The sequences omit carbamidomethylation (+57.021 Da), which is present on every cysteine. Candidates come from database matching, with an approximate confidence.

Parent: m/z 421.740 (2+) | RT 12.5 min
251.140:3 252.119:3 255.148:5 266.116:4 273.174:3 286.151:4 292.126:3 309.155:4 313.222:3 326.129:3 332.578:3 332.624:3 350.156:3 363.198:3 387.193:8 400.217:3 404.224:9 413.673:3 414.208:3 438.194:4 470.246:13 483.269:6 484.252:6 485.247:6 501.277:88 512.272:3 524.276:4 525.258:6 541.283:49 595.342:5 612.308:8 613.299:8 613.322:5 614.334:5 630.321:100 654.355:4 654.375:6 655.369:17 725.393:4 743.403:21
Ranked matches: {"VIEPTQR": "high, 99%"}
Mods: none | Chemical formula: C36H63N11O12 | Monoisotopic mass: 841.4658 Da | From protein: Pentapeptide repeat protein (CCNA_02343, A0A0H3C8U2) | Location: 137-143 | Species: Caulobacter vibrioides | Observed mass: 841.465 Da
What each peak is:
y4 2+ 251.140
y2-NH3 286.151
y6-H2O 2+ 363.198
y3 404.224
y4-H2O 483.269
y4-NH3 484.252
y4 501.277
y5-H2O 612.308
y5 630.321
y6-H2O 725.393
y6 743.403

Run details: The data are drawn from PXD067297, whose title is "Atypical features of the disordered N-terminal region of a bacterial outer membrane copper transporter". Species: Caulobacter vibrioides NA1000. Experimental condition: strain: NA1000; medium: PYE. Protease for the digest: trypsin. These spectra were measured on timsTOF Pro.